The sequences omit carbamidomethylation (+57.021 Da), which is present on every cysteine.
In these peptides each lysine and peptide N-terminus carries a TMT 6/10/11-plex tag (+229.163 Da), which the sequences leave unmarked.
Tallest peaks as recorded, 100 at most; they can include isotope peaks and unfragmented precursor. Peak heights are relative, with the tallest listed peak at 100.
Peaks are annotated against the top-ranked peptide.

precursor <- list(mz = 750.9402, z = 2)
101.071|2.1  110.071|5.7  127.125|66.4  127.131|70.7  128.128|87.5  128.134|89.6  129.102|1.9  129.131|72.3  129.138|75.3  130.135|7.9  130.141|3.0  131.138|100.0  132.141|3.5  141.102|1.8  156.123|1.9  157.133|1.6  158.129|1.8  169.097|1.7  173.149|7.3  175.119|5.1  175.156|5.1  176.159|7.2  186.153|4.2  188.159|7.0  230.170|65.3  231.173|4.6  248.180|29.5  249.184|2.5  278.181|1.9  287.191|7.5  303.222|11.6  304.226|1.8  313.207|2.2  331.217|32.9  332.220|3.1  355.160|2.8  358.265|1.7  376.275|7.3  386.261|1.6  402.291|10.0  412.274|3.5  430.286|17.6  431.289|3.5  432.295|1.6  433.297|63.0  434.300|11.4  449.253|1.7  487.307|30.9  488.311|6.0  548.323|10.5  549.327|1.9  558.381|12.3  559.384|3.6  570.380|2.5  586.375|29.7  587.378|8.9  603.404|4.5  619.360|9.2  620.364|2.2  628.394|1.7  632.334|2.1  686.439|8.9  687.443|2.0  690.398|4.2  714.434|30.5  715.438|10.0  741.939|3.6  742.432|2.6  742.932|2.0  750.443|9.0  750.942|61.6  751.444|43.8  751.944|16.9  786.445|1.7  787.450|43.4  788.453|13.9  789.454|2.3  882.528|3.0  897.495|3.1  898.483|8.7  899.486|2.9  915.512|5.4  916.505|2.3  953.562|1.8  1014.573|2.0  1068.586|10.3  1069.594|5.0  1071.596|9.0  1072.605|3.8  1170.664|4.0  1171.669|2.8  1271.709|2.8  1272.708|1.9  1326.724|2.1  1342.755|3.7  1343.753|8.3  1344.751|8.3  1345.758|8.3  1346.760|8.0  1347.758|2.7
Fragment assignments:
376.275  y1
433.297  y2
548.323  y3
619.360  y4
690.398  y5
787.450  y6
915.512  y7
1014.573  y8
1071.596  y9
1170.664  y10
331.217  b1
430.286  b2
487.307  b3
586.375  b4
714.434  b5
882.528  b7
953.562  b8
1068.586  b9
358.265  y1-H2O
897.495  y7-H2O
898.483  y7-NH3
449.253  y7-H2O++
412.274  b2-H2O
303.222  a1
402.291  a2
558.381  a4
686.439  a5
741.939  precursor-H2O++
750.942  precursor++
141.102  internal PA-CO
169.097  internal PA
355.160  internal PAAD
101.071  Q immonium
230.170  cleaved tag
127.125  tag reporter
127.131  tag reporter
128.128  tag reporter
128.134  tag reporter
129.131  tag reporter
129.138  tag reporter
130.135  tag reporter
130.141  tag reporter
131.138  tag reporter
132.141  tag reporter iso1
231.173  cleaved tag iso1
304.226  a1 iso1
332.220  b1 iso1
431.289  b2 iso1
432.295  b2 iso2
434.300  y2 iso1
488.311  b3 iso1
549.327  y3 iso1
559.384  a4 iso1
587.378  b4 iso1
620.364  y4 iso1
687.443  a5 iso1
715.438  b5 iso1
751.444  precursor++ iso1
751.944  precursor++ iso2
788.453  y6 iso1
789.454  y6 iso2
899.486  y7-NH3 iso1
1069.594  b9 iso1
1072.605  y9 iso1
1171.669  y10 iso1
Matches:
1. TVGVQPAADGK - 99%
Modifications: only the fixed ones
Elemental formula: C60[13C]8H115N15[15N]2O20
Monoisotopic mass: 1499.8713 Da
Source protein: Large ribosomal subunit protein eL28 (RPL28, I3JKP6)
Protein positions: 53-63
Precursor neutral mass: 1499.866 Da
Residues whose order the peaks leave open: none

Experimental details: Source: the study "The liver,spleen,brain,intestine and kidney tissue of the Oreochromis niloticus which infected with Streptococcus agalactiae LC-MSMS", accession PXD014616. The sample is from Oreochromis niloticus niloticus. Recorded for this sample: fraction: 10. The enzyme used for digestion was trypsin. Which instrument and fragmentation? Q Exactive and HCD.